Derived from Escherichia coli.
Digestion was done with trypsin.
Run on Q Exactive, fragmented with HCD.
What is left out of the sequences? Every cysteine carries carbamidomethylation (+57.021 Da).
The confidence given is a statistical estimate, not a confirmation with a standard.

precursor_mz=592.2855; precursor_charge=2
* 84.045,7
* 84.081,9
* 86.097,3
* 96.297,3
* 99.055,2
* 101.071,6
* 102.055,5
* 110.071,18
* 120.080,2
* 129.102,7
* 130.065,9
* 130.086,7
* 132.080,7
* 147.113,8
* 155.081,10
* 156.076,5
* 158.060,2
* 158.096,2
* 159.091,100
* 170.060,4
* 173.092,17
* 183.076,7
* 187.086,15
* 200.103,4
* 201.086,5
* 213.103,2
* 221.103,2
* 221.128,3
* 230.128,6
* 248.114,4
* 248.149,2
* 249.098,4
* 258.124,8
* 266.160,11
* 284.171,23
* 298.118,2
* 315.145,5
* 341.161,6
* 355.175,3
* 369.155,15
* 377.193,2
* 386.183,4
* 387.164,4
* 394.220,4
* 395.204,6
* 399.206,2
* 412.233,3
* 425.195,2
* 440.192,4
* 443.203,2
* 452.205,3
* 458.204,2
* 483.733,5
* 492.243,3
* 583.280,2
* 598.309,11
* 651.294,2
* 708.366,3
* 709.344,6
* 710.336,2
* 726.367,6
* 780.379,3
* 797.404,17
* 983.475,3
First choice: EAWAQWQHK 0.99
Elemental formula: C55H74N16O14; Theoretical neutral mass: 1182.5570 Da; Error: -0.5 ppm; Cleavages seen: 7 of 8; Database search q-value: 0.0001; Precursor neutral mass: 1182.556 Da
Peaks accounted for: 84.045 (Imm-E-18) | 84.081 (Imm-K-17) | 101.071 (Imm-Q) | 102.055 (a1) | 110.071 (Imm-H) | 129.102 (y1-18) | 130.086 (y1-17) | 147.113 (y1) | 159.091 (Imm-W) | 173.092 (a2) | 183.076 (b2-18) | 200.103 (AQ internal) | 201.086 (b2) | 230.128 (AW-28 internal) | 258.124 (AW internal) | 266.160 (y2-18) | 284.171 (y2) | 315.145 (QW internal) | 355.175 (y5-17(2+)) | 369.155 (b3-18) | 386.183 (WAQ internal) | 387.164 (b3) | 394.220 (y3-18) | 395.204 (y3-17) | 399.206 (y6(2+)) | 412.233 (y3) | 440.192 (b4-18) | 443.203 (QWQ internal) | 452.205 (WQH internal) | 458.204 (b4) | 483.733 (y7-17(2+)) | 492.243 (y7(2+)) | 583.280 (p-18(2+)) | 598.309 (y4) | 709.344 (y5-17) | 726.367 (y5) | 780.379 (y6-17) | 797.404 (y6) | 983.475 (y7)